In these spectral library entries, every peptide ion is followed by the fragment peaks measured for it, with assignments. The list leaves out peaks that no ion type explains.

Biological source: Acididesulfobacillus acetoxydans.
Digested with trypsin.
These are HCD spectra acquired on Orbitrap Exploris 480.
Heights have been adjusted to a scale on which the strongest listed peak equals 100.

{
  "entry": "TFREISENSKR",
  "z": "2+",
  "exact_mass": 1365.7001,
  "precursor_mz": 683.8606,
  "peakList": [[120.082,8,"F immonium"],[175.119,64,"y1"],[221.130,13,"a2"],[405.229,11,"b3"],[504.290,21,"y4"],[517.247,10,"b4-NH3"],[674.851,27,"parent-H2O^2"],[675.347,78,"parent-NH3^2"],[675.847,100,"parent-NH3^2 iso1"],[720.369,15,"y6"],[833.451,11,"y7"],[962.500,17,"y8"],[1192.595,27,"b10"],[1193.599,33,"b10 iso1"]]
}
Probability correct: 99%